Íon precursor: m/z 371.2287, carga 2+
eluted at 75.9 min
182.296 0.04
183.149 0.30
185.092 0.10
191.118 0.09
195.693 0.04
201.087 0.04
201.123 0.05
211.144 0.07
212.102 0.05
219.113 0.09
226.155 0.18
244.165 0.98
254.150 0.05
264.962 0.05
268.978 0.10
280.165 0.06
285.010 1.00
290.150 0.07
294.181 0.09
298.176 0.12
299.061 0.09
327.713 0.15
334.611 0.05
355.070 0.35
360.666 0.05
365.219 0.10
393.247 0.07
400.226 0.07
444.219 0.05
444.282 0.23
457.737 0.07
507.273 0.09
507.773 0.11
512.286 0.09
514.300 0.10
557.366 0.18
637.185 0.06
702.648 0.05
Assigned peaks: y2 244.165, y4 444.282, y5 557.366, y6++ 327.713, b2 185.092, b3 298.176, y2-H2O 226.155, b3-H2O 280.165
ID: SPISLPK
ID confidence: 0.95
Modifications: none
Precursor mass error: -0.5 ppm
Share of listed intensity explained: 36%
Bonds covered: 4 of 6
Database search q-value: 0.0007
Neutral mass: 740.443 Da

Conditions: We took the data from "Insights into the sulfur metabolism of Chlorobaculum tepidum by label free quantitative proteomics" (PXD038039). Origin (species): Chlorobaculum tepidum TLS. Conditions of this sample: material: whole cell lysate; time: 20 hours post incubation. The digestion used trypsin. MS2 fragmentation method: HCD.